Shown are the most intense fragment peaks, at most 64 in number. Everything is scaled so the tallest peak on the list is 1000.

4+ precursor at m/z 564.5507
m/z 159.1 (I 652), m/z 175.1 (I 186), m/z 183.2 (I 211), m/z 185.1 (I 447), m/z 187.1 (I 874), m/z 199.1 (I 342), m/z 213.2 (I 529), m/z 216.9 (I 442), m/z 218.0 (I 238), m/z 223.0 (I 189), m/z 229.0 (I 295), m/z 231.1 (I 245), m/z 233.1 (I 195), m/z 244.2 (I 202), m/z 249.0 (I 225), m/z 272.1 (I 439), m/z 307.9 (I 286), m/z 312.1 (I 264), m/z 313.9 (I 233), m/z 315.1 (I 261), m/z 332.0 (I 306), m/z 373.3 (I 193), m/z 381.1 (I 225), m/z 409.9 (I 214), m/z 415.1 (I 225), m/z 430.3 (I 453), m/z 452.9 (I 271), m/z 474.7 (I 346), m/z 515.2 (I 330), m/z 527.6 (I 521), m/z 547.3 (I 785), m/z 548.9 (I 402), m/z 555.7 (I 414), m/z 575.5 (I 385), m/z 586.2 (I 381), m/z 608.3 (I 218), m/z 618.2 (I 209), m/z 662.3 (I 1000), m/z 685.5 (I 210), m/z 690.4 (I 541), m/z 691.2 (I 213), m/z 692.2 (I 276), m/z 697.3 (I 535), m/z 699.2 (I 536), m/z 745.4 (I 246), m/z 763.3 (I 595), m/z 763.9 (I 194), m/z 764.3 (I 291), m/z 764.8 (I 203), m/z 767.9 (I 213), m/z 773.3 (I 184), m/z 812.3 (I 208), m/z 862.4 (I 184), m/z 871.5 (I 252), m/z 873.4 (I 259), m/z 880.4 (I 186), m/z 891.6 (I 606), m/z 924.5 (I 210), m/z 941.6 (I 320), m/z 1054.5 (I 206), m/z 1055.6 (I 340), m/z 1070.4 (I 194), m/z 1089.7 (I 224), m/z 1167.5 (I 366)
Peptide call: KK(cam)FETLSYLPDLTDSELAK
Est. probability: 25%
Could also be: K(cam)KFETLSYLPDLTDSELAK (prob. 25%); KKFE(cam)TLSYLPDLTDSELAK (prob. 10%); (cam)-KKFETLSYLPDLTDSELAK (prob. 10%); something else (prob. 30%)
Same sequence; the site is what is uncertain.
Measured neutral mass: 2254.174 Da
Fragment ions (first sequence):
547.3,y5
662.3,y6 +D
763.3,y7 +T
891.6,b7
1054.5,b8 +Y
1167.5,b9 +L
690.4,b11^2 +PD
745.4,y7-H2O
873.4,b7-H2O
231.1,b3^2 or y4^2

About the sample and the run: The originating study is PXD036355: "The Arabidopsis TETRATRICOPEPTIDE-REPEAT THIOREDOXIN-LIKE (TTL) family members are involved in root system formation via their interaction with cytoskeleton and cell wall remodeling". The sample derives from Arabidopsis thaliana. The sample: material: seedlings (2-week-old); extract: anti-GFP immunoprecipitate. The proteins had been digested by trypsin. Instrument used: Orbitrap Fusion. Fragments were measured at unit resolution, so match them within 0.5 m/z.